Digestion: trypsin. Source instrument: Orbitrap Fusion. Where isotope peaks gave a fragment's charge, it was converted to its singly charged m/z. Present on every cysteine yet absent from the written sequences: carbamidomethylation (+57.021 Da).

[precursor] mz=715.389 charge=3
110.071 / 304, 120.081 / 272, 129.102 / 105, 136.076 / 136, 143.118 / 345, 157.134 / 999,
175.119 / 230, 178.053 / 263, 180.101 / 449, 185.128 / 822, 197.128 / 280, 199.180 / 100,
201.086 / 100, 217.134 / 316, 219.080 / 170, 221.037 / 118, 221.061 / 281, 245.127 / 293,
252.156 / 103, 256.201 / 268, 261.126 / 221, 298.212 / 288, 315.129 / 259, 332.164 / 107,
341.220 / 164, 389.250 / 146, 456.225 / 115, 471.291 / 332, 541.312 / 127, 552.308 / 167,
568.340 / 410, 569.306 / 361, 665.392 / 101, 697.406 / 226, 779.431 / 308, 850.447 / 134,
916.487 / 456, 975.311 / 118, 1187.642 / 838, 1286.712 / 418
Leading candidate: ALLM[Oxidation]AENVVGTLHNLYTLR
Conf.: 0.99
Alternatives: -
Modifications: oxidation on M4
Matched intensity: 54%
Observed mass: 2143.145 Da
Fragment annotation: imm H at 110.071 | imm Y at 136.076 | a2 at 157.134 | y1 at 175.119 | b2 at 185.128 | AE internal at 201.086 | M[Oxidation]A internal at 219.080 | LM[Oxidation] internal at 261.126 | b3 at 298.212 | AEN internal at 315.129 | y3 at 389.250 | y4 at 552.308 | y5 at 665.392 | y6 at 779.431 | y15 2+ at 850.447 | y7 at 916.487 | y10 at 1187.642 | y11 at 1286.712